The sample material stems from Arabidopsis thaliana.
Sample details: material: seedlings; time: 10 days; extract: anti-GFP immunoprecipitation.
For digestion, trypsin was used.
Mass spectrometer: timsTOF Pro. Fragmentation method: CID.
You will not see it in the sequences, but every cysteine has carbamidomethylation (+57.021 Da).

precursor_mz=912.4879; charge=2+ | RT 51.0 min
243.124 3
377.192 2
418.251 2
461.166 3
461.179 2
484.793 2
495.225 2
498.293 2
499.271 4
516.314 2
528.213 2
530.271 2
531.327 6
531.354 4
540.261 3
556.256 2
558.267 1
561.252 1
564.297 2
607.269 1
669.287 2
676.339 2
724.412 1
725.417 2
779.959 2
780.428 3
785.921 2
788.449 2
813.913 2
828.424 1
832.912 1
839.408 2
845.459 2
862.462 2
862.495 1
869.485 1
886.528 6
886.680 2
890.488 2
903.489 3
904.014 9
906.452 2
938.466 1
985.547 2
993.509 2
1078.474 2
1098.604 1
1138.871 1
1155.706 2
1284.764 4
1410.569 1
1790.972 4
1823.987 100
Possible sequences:
  TFQYEGLVNQIIDRK (0.90)
Modified residues: none
Calculated monoisotopic mass: 1822.9577 Da
Precursor mass error: +1.9 ppm
Matched intensity: 62%
Bond coverage: 8 of 14
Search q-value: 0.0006
Cleavage: one end was not made by the enzyme
Order not fixed by the main ion series: T1-F2, G6-L7, N9-I11, D13-K15
Peak identities: 1823.987: parent | 886.528: y7 | 531.327: y4 | 1284.764: y11 | 903.489: parent-H2O++ | 540.261: b4 | 1155.706: y10 | 839.408: b7 | 484.793: y8-NH3++ | 377.192: b3 | 788.449: y13++ | 418.251: y3 | 724.412: y12++ | 938.466: b8